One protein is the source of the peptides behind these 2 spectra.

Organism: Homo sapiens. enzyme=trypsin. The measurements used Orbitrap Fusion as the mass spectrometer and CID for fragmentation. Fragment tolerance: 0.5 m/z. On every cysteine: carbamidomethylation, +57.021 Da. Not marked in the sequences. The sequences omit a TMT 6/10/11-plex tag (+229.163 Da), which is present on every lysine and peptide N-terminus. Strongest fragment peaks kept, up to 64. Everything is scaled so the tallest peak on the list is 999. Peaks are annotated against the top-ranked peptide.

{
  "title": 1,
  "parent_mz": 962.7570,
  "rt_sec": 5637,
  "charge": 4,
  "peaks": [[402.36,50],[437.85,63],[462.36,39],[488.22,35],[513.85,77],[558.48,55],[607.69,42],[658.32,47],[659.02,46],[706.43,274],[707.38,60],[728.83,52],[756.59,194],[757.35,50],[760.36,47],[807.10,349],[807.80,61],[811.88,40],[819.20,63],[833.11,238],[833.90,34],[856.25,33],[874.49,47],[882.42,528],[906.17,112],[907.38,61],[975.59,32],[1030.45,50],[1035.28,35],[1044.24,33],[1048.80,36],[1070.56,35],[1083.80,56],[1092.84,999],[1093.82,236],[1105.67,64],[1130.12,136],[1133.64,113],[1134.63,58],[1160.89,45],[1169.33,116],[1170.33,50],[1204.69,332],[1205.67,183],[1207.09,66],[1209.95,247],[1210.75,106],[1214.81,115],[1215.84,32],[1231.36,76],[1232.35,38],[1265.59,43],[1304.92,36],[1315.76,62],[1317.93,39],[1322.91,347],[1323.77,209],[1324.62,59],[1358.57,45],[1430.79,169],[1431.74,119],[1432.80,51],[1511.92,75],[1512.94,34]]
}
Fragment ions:
760.36	y7
1214.81	y9
1315.76	y10
1511.92	y12
756.59	y12++
1044.24	y18++
1092.84	y19++
1209.95	y21++
807.10	y21+++
1322.91	y23++
882.42	y23+++
906.17	y24+++
462.36	b2
706.43	b4
874.49	b6
975.59	b7
1133.64	b9
1204.69	b10
1430.79	b12
833.11	b14++
1169.33	b21++
1317.93	b24++
707.38	b4 13C
1134.63	b9 13C
1205.67	b10 13C
1215.84	y9 13C
1431.74	b12 13C
1512.94	y12 13C
Candidate: MTPFPATSAAPEPHPSTSTAQPVTPKPTSQATR
Est. probability: 0.99

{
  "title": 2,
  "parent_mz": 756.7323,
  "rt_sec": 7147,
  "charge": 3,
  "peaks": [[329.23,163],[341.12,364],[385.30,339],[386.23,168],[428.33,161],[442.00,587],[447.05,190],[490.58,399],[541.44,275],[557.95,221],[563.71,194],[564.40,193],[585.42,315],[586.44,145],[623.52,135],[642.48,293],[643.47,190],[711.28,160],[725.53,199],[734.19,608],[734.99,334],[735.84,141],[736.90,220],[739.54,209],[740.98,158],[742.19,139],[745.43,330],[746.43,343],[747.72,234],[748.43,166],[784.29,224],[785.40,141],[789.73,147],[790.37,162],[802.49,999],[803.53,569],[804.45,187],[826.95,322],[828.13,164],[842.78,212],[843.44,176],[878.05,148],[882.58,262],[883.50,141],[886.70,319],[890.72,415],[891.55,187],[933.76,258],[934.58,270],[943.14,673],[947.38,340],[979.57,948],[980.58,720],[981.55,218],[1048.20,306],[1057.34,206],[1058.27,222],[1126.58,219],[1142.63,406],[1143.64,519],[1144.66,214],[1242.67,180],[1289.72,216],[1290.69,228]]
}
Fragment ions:
385.30	y3
585.42	y5
745.43	y6
882.58	y7
442.00	y7++
979.57	y8
490.58	y8++
1126.58	y9
734.19	y12++
329.23	b1
428.33	b2
541.44	b3
642.48	b4
802.49	b5
1142.63	b8
1289.72	b9
842.78	b12++
933.76	b14-H2O++
586.44	y5 13C
803.53	b5 13C
883.50	y7 13C
980.58	y8 13C
Candidate: VVITCPQDFPHCSIPLR
Est. probability: 0.99

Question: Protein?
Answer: Mediator of DNA damage checkpoint protein 1 (MDC1, Q14676).